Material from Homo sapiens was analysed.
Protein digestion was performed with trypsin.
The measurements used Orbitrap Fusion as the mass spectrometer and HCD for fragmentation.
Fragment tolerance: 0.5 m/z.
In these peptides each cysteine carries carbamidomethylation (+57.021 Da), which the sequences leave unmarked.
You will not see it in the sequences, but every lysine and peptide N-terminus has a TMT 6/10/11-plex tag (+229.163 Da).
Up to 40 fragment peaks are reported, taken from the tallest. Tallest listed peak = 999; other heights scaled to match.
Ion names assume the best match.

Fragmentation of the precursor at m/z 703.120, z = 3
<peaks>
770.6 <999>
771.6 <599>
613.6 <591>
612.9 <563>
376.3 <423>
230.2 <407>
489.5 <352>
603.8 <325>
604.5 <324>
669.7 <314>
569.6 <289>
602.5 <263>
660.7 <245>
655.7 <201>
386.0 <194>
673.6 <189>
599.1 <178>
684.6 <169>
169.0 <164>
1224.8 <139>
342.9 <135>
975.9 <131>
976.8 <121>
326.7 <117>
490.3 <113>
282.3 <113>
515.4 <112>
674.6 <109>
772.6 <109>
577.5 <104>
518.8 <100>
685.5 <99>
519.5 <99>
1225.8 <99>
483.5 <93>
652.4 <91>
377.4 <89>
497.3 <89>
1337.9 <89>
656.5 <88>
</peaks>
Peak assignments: 342.9 = b2++, 376.3 = y1, 377.4 = y1 13C, 386.0 = y5++, 483.5 = b5++, 489.5 = y2, 490.3 = y2 13C, 518.8 = b6++, 569.6 = b7++, 602.5 = y3, 612.9 = b8++, 660.7 = b9-H2O++, 669.7 = b9++, 673.6 = y4, 674.6 = y4 13C, 684.6 = b2, 685.5 = b2 13C, 770.6 = y5, 771.6 = y5 13C, 1224.8 = b8, 1225.8 = b8 13C, 1337.9 = b9
Proposed sequence: PKPPSATSIPAILK (0.99)
Modified residues: only the fixed ones | Formula: C90[13C]12H174N19[15N]3O24 | Bond coverage: 10 of 13 | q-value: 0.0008 | Protein: Pre-mRNA-processing factor 19 (PRPF19, Q9UMS4) | Observed mass: 2106.338 Da